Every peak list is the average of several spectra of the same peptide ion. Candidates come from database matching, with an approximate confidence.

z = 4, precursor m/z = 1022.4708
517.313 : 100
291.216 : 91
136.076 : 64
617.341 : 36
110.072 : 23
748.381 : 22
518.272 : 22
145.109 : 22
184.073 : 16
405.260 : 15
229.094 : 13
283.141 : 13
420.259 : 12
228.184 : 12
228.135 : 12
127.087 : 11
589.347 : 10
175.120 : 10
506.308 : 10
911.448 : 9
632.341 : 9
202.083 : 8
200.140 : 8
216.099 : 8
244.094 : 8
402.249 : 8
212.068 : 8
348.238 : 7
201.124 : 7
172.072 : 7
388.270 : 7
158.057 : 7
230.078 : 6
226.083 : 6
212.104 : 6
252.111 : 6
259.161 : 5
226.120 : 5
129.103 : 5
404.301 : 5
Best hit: [+144.1021]-TGTNVMYSNGQNLLGDTNHNEENFNGNFDIDPEK[+144.1021]
Chance of being right: 60%
Competing matches: -
Marked peaks:
291.216: y1
420.259: y2
517.313: y3
259.161: y3^2+
632.341: y4
518.272: b4
617.341: b5
748.381: b6
911.448: b7
402.249: y2-H2O
589.347: a5
172.072: internal-NG
184.073: internal-SN-H2O
200.140: internal-NL-CO
202.083: internal-SN
216.099: internal-TN
226.083: internal-NE-H2O
228.135: internal-NL
244.094: internal-NE
252.111: internal-NH
110.072: H immonium
136.076: Y immonium
145.109: tag ion

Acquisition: The sample derives from Plasmodium falciparum. Fragmentation by HCD.